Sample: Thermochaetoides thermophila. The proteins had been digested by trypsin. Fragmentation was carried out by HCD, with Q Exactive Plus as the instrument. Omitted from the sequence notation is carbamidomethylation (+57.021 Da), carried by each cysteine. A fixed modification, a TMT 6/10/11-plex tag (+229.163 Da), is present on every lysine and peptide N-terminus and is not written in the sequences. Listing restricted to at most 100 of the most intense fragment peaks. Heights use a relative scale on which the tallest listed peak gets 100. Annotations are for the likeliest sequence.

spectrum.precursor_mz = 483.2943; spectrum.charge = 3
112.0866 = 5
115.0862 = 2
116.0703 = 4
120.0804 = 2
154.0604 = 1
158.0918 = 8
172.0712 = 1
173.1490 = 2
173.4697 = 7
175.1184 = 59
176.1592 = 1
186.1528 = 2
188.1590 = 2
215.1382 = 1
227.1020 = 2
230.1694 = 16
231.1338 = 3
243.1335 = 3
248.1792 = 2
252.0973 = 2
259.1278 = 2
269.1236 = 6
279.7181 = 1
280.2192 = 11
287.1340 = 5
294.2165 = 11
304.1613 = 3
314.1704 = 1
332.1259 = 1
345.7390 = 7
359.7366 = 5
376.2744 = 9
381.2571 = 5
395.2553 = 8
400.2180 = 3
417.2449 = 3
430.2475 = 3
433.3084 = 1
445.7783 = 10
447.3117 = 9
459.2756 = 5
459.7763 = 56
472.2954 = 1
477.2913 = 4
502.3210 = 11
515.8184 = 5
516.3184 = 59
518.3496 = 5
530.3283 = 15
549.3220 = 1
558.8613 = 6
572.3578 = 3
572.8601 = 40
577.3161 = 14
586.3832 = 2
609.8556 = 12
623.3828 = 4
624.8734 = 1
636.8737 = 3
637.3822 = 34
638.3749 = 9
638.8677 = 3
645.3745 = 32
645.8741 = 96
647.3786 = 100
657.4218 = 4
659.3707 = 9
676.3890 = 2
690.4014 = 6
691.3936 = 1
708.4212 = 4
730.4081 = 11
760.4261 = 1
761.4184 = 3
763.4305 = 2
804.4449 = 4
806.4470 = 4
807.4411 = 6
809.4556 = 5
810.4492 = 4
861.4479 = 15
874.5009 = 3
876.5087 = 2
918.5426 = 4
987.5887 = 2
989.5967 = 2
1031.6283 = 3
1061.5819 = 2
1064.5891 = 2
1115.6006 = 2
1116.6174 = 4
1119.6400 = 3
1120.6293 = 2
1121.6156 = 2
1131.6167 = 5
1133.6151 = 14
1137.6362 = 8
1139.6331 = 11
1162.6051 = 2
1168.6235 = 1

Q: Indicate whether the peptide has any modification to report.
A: No, nothing to report.

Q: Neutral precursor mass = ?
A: 1446.861 Da = 3 × (m/z − 1.00728).

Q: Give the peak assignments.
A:
- 112.0866: imm(R-17)
- 158.0918: y1-17
- 175.1184: y1
- 230.1694: whole tag
- 287.1340: y2-17
- 294.2165: b1(2+)
- 304.1613: y2
- 314.1704: internal AEL
- 332.1259: internal MAE
- 359.7366: b2(2+)
- 395.2553: b3(2+)
- 400.2180: y3-17
- 417.2449: y3
- 459.7763: b4(2+)
- 477.2913: parent-18(3+)
- 516.3184: b5(2+)
- 530.3283: y4
- 572.8601: b6(2+)
- 637.3822: b7(2+)
- 659.3707: y5
- 730.4081: y6
- 861.4479: y7
- 918.5426: b4
- 1031.6283: b5

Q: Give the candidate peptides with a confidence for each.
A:
1. KMAELLER (confident)
Likely interfering peptide: AEFLNQAAK (3+), giving y1 376.2744, b2 430.2475, y2 447.3117, y3 518.3496, b3 577.3161, b4 690.4014, b5 804.4449